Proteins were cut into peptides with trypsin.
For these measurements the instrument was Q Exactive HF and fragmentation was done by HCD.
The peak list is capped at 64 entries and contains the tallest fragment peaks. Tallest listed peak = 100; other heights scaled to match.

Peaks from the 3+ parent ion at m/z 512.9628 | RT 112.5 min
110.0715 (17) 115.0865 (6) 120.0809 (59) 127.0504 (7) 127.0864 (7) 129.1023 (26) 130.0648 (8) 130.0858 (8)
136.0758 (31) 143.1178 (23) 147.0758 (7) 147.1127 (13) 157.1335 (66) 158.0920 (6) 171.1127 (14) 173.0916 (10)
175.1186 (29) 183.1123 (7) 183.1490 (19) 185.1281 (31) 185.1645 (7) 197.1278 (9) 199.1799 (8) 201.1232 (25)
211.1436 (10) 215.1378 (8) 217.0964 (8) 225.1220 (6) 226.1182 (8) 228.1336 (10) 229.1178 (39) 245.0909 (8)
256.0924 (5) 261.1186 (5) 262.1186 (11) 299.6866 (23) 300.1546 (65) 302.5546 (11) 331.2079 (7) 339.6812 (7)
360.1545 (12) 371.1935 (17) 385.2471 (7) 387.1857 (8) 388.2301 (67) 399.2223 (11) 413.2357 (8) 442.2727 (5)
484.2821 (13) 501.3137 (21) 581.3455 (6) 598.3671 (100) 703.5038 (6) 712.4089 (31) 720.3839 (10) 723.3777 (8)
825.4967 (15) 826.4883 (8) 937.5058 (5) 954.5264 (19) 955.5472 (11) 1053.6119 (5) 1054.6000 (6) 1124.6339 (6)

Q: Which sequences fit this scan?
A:
1. ALDLAVELNPLGGVR (0.99)

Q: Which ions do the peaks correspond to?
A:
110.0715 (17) [none] 115.0865 (6) [none] 120.0809 (59) [none] 127.0504 (7) [none] 127.0864 (7) [none] 129.1023 (26) [none] 130.0648 (8) [none] 130.0858 (8) [none]
136.0758 (31) [none] 143.1178 (23) [internal AV-CO] 147.0758 (7) [none] 147.1127 (13) [none] 157.1335 (66) [a2+] 158.0920 (6) [y1-NH3+] 171.1127 (14) [internal AV] 173.0916 (10) [none]
175.1186 (29) [y1+] 183.1123 (7) [none] 183.1490 (19) [internal PL-CO] 185.1281 (31) [b2+] 185.1645 (7) [none] 197.1278 (9) [none] 199.1799 (8) [none] 201.1232 (25) [internal LD-CO]
211.1436 (10) [internal PL] 215.1378 (8) [none] 217.0964 (8) [none] 225.1220 (6) [none] 226.1182 (8) [none] 228.1336 (10) [internal LN] 229.1178 (39) [internal LD] 245.0909 (8) [none]
256.0924 (5) [none] 261.1186 (5) [none] 262.1186 (11) [none] 299.6866 (23) [y6++] 300.1546 (65) [b3+] 302.5546 (11) [none] 331.2079 (7) [y3+] 339.6812 (7) [none]
360.1545 (12) [none] 371.1935 (17) [none] 385.2471 (7) [a4+] 387.1857 (8) [none] 388.2301 (67) [y4+] 399.2223 (11) [internal DLAV] 413.2357 (8) [b4+] 442.2727 (5) [none]
484.2821 (13) [none] 501.3137 (21) [y5+] 581.3455 (6) [y6-NH3+] 598.3671 (100) [y6+] 703.5038 (6) [none] 712.4089 (31) [y7+] 720.3839 (10) [none] 723.3777 (8) [none]
825.4967 (15) [y8+] 826.4883 (8) [none] 937.5058 (5) [y9-NH3+] 954.5264 (19) [y9+] 955.5472 (11) [none] 1053.6119 (5) [y10+] 1054.6000 (6) [none] 1124.6339 (6) [y11+]